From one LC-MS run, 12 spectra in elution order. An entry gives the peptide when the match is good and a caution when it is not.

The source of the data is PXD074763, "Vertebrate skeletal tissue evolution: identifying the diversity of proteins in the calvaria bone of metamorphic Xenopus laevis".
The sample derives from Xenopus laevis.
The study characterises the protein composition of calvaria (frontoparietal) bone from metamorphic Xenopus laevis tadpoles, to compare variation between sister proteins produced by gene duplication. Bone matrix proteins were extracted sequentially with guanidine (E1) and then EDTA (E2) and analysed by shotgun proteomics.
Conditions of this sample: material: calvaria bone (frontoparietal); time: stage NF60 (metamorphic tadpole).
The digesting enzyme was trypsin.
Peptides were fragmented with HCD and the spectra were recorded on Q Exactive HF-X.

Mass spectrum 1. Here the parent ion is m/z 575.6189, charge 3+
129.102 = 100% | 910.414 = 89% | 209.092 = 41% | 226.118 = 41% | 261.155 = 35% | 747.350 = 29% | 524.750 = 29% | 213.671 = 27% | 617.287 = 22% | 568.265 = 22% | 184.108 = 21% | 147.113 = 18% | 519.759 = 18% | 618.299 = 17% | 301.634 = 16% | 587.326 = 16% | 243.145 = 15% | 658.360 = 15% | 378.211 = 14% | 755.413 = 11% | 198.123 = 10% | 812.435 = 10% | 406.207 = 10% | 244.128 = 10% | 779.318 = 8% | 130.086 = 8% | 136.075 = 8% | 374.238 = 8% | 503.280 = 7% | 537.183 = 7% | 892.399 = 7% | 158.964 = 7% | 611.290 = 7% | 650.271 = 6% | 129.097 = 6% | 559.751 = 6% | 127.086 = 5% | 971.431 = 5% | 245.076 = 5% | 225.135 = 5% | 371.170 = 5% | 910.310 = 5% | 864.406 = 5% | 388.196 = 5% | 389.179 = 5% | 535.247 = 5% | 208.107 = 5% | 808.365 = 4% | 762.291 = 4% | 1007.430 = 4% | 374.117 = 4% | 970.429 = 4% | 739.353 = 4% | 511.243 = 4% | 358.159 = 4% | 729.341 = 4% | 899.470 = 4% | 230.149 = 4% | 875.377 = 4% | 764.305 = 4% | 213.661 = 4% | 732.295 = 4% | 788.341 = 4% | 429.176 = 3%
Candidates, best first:
* RGPNGEAGSSGPAGNAGIR - 90%
Peak annotations: 587.326 -> y6; 658.360 -> y7; 755.413 -> y8; 378.211 -> y8(2+); 812.435 -> y9; 899.470 -> y10; 611.290 -> b6; 739.353 -> b8; 970.429 -> b11; 747.350 -> y17-H2O(2+); 808.365 -> b9-H2O

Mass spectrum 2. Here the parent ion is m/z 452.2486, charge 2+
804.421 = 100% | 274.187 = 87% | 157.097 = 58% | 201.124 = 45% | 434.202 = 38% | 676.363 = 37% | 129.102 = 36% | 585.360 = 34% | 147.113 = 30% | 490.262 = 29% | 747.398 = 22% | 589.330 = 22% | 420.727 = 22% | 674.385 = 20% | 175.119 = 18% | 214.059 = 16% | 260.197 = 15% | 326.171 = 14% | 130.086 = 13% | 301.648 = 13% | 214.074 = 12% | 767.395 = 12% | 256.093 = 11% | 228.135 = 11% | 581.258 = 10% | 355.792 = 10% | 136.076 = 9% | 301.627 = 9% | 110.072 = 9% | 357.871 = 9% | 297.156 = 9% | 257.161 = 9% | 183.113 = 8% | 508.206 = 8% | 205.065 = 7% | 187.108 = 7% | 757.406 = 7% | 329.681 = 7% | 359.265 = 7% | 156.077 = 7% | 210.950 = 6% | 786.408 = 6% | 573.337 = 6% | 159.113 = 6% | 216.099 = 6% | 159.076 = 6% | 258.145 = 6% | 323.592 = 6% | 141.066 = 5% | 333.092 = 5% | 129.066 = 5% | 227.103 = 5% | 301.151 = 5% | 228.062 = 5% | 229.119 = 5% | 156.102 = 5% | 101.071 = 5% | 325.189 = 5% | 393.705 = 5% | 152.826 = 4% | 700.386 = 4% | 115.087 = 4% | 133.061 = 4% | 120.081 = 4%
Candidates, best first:
* VGASVTDVR - 99%
Peak annotations: 175.119 -> y1; 274.187 -> y2; 490.262 -> y4; 589.330 -> y5; 676.363 -> y6; 747.398 -> y7; 804.421 -> y8; 157.097 -> b2; 228.135 -> b3; 257.161 -> y2-NH3; 329.681 -> y6-H2O(2+); 786.408 -> y8-H2O; 393.705 -> y8-H2O(2+); 297.156 -> b4-H2O; 129.102 -> a2; 101.071 -> internal GA-CO; 129.066 -> internal GA; 141.066 -> internal AS-H2O; 159.076 -> internal AS; 159.113 -> internal SV-CO; 183.113 -> internal VT-H2O; 187.108 -> internal SV; 201.124 -> internal VT; 216.099 -> internal GAS; 258.145 -> internal ASV

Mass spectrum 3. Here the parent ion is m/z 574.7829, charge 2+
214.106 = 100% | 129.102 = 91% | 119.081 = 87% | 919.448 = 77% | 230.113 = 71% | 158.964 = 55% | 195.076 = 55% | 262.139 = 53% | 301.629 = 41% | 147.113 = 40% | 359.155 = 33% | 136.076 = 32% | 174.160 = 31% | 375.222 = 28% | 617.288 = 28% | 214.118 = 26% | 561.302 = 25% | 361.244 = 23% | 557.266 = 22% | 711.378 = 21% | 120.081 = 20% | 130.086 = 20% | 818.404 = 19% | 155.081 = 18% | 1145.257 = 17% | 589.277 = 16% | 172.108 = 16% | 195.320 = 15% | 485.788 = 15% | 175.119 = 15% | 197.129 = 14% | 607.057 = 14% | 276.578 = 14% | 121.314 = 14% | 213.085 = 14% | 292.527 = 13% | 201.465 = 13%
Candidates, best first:
* TQTQEWIDK - 99%
Peak annotations: 147.113 -> y1; 262.139 -> y2; 375.222 -> y3; 561.302 -> y4; 818.404 -> y6; 919.448 -> y7; 230.113 -> b2; 129.102 -> y1-H2O; 130.086 -> y1-NH3; 213.085 -> b2-NH3; 359.155 -> internal TQE

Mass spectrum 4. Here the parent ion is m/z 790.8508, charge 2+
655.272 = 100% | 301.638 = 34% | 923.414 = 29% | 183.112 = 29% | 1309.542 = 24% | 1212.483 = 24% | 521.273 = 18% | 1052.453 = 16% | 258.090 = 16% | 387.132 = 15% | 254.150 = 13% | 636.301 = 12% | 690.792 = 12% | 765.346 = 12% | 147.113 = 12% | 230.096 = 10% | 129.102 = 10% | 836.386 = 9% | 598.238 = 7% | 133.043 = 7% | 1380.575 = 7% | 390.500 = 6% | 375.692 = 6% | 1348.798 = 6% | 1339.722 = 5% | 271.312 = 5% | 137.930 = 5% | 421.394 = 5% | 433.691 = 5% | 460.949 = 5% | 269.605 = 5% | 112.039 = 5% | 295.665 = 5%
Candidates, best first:
* LSAPC(+57.02)ESAEDTC(+57.02)IK - 99%
Peak annotations: 147.113 -> y1; 521.273 -> y4; 636.301 -> y5; 765.346 -> y6; 836.386 -> y7; 923.414 -> y8; 1052.453 -> y9; 1212.483 -> y10; 1309.542 -> y11; 655.272 -> y11(2+); 1380.575 -> y12; 690.792 -> y12(2+); 129.102 -> y1-H2O; 598.238 -> y10-NH3(2+); 183.112 -> b2-H2O; 254.150 -> b3-H2O; 230.096 -> internal PC(+57.02)-CO; 258.090 -> internal PC(+57.02); 387.132 -> internal PC(+57.02)E; 133.043 -> immonium C(cam)

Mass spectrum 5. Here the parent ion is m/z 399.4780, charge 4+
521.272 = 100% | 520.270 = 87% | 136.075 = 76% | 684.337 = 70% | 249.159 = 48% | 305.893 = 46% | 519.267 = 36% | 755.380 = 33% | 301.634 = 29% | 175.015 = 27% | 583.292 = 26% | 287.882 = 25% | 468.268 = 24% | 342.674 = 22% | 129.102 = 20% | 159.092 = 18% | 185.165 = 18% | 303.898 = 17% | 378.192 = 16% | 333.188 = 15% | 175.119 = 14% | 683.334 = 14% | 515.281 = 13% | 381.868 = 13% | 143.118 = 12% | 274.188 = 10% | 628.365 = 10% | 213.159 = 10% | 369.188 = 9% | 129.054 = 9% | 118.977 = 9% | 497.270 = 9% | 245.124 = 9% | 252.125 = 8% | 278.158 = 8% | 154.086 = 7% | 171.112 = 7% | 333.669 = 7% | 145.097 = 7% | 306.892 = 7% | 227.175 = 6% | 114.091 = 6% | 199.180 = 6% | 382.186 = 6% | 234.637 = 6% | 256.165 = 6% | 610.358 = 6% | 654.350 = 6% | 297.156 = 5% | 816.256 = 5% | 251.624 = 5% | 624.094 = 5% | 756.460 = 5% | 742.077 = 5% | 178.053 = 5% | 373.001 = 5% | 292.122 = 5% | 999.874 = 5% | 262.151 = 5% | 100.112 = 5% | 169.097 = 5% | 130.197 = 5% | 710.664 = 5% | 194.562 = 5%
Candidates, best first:
* GKETVLLVATDGHVR - 99%
Peak annotations: 175.119 -> y1; 274.188 -> y2; 468.268 -> y4; 234.637 -> y4(2+); 583.292 -> y5; 684.337 -> y6; 342.674 -> y6(2+); 755.380 -> y7; 378.192 -> y7(2+); 515.281 -> b5; 628.365 -> b6; 333.669 -> y6-H2O(2+); 369.188 -> y7-H2O(2+); 169.097 -> b2-NH3; 297.156 -> b3-H2O; 497.270 -> b5-H2O; 610.358 -> b6-H2O

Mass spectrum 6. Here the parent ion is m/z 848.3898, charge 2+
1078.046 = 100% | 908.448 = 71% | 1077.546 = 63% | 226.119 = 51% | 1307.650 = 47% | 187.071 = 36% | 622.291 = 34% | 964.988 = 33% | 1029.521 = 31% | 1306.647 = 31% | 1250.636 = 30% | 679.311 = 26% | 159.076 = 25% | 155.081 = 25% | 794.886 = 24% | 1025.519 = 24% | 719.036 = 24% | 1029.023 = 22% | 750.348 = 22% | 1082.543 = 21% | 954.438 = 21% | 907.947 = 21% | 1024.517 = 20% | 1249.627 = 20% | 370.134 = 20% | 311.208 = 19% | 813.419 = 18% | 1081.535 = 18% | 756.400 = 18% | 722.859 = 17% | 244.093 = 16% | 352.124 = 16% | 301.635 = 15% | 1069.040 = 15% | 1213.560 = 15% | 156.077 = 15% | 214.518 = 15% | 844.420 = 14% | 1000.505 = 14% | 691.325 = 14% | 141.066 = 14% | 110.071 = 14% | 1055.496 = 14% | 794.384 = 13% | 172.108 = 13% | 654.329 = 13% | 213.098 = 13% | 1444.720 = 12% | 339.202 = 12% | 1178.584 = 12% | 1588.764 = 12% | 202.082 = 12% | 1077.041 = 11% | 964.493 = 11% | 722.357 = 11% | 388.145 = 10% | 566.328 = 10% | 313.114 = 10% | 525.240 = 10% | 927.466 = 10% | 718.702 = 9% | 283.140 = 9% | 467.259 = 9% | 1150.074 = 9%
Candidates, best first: unassigned

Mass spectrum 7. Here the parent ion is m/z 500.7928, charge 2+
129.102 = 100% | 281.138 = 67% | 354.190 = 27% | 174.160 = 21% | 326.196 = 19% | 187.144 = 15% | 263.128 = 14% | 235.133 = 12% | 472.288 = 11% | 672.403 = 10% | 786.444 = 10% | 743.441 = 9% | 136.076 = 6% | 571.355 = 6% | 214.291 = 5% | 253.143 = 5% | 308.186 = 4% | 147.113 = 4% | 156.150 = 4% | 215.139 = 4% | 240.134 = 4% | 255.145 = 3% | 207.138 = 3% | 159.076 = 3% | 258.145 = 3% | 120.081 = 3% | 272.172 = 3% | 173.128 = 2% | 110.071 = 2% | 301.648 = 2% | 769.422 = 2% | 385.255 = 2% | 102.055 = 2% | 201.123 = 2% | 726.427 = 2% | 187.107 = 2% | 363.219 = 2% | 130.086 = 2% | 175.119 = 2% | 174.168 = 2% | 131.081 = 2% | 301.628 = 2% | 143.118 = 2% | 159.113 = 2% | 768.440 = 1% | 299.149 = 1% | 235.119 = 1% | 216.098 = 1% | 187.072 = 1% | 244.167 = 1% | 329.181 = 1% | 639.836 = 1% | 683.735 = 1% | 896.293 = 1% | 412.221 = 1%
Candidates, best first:
* TVGVTITGPR - 80%
* anything else - 20%
Peak annotations: 175.119 -> y1; 272.172 -> y2; 743.441 -> y7; 201.123 -> b2; 258.145 -> b3; 255.145 -> y2-NH3; 363.219 -> y7-H2O(2+); 240.134 -> b3-H2O; 173.128 -> a2

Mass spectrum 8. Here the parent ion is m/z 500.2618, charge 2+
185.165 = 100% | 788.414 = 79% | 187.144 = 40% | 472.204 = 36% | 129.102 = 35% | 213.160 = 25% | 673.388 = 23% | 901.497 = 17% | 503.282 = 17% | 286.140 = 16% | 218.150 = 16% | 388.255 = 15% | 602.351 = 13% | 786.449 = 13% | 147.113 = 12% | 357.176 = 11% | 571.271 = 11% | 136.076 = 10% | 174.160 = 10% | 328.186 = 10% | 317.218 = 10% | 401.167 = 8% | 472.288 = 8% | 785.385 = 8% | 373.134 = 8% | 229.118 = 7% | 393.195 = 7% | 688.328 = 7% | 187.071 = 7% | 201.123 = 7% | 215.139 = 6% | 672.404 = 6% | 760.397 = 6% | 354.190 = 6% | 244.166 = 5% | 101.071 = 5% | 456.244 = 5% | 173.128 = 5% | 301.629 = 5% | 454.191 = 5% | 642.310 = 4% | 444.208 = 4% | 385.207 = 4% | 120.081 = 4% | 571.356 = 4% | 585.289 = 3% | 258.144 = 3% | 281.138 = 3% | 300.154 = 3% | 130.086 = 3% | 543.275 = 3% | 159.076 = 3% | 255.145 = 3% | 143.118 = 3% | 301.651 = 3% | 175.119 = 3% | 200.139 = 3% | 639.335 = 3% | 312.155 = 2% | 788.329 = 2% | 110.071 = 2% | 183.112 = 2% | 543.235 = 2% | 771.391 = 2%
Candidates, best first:
* TLPSGSYFK - 90%
Peak annotations: 147.113 -> y1; 688.328 -> y6; 785.385 -> y7; 393.195 -> y7(2+); 215.139 -> b2; 456.244 -> b5; 543.275 -> b6; 129.102 -> y1-H2O; 130.086 -> y1-NH3; 187.144 -> a2; 120.081 -> immonium F; 136.076 -> immonium Y

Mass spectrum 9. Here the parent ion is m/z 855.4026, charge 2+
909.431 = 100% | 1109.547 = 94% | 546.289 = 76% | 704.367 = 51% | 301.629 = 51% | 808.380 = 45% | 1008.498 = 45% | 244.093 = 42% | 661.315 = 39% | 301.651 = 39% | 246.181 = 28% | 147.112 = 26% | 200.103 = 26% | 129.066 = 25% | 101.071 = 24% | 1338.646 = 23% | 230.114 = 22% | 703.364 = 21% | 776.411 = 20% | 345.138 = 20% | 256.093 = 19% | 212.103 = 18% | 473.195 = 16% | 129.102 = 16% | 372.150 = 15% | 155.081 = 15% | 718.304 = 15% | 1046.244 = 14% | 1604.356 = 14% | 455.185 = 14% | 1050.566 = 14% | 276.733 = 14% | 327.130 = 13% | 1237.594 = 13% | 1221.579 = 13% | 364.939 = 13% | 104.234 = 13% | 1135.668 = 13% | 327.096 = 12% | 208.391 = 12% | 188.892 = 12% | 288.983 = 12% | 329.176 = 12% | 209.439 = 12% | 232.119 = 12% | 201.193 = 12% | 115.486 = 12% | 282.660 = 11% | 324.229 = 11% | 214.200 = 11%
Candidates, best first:
* GAAGDTQTVTFDGNEVK - 99%
Peak annotations: 147.112 -> y1; 246.181 -> y2; 546.289 -> y5; 661.315 -> y6; 808.380 -> y7; 909.431 -> y8; 1008.498 -> y9; 1109.547 -> y10; 1237.594 -> y11; 1338.646 -> y12; 129.066 -> b2; 200.103 -> b3; 372.150 -> b5; 473.195 -> b6; 129.102 -> y1-H2O; 455.185 -> b6-H2O; 101.071 -> a2; 212.103 -> internal TQ-H2O; 230.114 -> internal TQ; 244.093 -> internal NE; 327.130 -> internal DTQ-H2O; 345.138 -> internal DTQ

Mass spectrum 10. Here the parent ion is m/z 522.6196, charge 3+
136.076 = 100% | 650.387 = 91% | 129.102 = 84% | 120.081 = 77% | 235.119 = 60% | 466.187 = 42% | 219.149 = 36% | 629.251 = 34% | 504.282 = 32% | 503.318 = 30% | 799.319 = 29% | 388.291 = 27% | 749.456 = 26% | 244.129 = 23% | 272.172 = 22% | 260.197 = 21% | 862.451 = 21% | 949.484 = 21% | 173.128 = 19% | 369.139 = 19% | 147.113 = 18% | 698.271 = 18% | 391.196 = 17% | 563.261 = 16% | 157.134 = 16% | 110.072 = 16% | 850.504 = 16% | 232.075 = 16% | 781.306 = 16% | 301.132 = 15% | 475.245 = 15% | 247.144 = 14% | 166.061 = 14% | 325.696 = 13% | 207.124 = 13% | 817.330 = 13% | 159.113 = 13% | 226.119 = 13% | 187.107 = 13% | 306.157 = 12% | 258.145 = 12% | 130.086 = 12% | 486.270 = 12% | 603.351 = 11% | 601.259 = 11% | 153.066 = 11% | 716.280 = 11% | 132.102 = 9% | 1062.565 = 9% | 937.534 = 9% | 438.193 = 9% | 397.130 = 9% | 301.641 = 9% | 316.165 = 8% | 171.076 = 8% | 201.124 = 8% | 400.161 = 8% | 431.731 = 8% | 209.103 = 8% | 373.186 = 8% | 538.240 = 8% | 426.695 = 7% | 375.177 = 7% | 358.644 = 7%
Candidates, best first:
* VFSVAISPNHLEPR - 90%
Peak annotations: 272.172 -> y2; 862.451 -> y7; 431.731 -> y7(2+); 949.484 -> y8; 475.245 -> y8(2+); 1062.565 -> y9; 247.144 -> b2; 504.282 -> b5; 316.165 -> b3-H2O; 486.270 -> b5-H2O; 219.149 -> a2; 258.145 -> internal SVA; 110.072 -> immonium H; 120.081 -> immonium F

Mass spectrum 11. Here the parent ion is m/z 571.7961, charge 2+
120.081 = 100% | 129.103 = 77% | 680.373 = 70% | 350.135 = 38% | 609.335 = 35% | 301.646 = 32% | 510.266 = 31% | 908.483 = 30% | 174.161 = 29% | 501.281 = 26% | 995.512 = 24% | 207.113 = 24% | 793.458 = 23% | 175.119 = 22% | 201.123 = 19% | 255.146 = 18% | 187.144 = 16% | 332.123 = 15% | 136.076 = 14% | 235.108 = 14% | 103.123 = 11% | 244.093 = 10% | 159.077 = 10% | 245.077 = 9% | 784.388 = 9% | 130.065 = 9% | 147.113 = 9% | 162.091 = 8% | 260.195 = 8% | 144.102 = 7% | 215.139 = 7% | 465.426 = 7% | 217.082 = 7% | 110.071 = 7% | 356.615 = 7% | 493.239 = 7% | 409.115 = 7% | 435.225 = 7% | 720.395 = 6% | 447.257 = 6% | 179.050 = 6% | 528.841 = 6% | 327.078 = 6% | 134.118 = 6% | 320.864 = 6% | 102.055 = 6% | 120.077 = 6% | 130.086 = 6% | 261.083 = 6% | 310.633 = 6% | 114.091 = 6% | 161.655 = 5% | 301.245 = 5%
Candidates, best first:
* FSDIAVTSFR - 99%
Peak annotations: 175.119 -> y1; 510.266 -> y4; 609.335 -> y5; 680.373 -> y6; 793.458 -> y7; 908.483 -> y8; 995.512 -> y9; 235.108 -> b2; 350.135 -> b3; 493.239 -> y4-NH3; 332.123 -> b3-H2O; 207.113 -> a2; 201.123 -> internal VT; 435.225 -> internal VTSF; 120.081 -> immonium F

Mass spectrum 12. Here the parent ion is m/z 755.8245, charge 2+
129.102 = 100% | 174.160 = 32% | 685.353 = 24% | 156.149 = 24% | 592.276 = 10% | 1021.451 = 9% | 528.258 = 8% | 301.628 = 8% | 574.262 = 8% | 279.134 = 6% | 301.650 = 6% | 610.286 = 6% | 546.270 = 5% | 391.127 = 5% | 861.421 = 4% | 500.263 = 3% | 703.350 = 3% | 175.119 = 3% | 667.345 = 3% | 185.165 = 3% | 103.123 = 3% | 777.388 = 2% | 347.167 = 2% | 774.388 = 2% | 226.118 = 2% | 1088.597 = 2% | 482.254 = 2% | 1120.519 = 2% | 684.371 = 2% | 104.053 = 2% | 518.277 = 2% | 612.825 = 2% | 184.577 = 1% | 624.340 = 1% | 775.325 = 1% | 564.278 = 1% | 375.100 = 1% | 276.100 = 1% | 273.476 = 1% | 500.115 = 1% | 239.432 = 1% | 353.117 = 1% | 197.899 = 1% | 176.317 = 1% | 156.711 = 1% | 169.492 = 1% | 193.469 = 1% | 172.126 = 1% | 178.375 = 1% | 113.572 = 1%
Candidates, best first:
* SGMDVC(+57.02)SAGWLGDR - 99%
Peak annotations: 175.119 -> y1; 347.167 -> y3; 703.350 -> y6; 774.388 -> y7; 861.421 -> y8; 1021.451 -> y9; 1120.519 -> y10; 276.100 -> b3; 391.127 -> b4; 104.053 -> immonium M